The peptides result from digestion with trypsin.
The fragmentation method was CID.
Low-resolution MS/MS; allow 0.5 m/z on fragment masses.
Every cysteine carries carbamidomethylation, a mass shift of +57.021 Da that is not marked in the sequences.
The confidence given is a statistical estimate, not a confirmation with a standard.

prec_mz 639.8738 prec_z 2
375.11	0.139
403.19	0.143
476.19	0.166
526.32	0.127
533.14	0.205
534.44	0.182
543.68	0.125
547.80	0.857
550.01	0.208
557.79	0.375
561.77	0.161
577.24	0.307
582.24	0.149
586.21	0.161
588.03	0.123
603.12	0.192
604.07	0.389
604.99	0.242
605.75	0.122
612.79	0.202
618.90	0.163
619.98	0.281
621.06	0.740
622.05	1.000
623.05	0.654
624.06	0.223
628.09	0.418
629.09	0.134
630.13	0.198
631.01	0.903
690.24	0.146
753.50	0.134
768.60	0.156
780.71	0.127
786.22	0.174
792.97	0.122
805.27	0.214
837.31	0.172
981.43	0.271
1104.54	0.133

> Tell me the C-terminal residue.
Arginine, written R.

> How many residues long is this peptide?
Its length is 12 residues.

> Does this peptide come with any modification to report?
No modification to report.

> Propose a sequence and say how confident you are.
- ALLGSFLTTLSR - 0.99

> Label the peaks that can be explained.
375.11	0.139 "y3"
403.19	0.143 "unknown"
476.19	0.166 "y4"
526.32	0.127 "unknown"
533.14	0.205 "unknown"
534.44	0.182 "unknown"
543.68	0.125 "unknown"
547.80	0.857 "y10^2"
550.01	0.208 "unknown"
557.79	0.375 "unknown"
561.77	0.161 "unknown"
577.24	0.307 "y5"
582.24	0.149 "unknown"
586.21	0.161 "unknown"
588.03	0.123 "unknown"
603.12	0.192 "unknown"
604.07	0.389 "unknown"
604.99	0.242 "unknown"
605.75	0.122 "unknown"
612.79	0.202 "unknown"
618.90	0.163 "unknown"
619.98	0.281 "unknown"
621.06	0.740 "unknown"
622.05	1.000 "unknown"
623.05	0.654 "unknown"
624.06	0.223 "unknown"
628.09	0.418 "unknown"
629.09	0.134 "unknown"
630.13	0.198 "unknown"
631.01	0.903 "parent-H2O^2"
690.24	0.146 "y6"
753.50	0.134 "unknown"
768.60	0.156 "unknown"
780.71	0.127 "unknown"
786.22	0.174 "unknown"
792.97	0.122 "unknown"
805.27	0.214 "unknown"
837.31	0.172 "y7"
981.43	0.271 "y9"
1104.54	0.133 "b11"

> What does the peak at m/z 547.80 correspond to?
The signal at m/z 547.80 is annotated y10^2: the last 10 residues (LGSFLTTLSR), charge 2+.

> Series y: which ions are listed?
y3, y4, y5, y6, y7, y9 and y10.

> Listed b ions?
b11.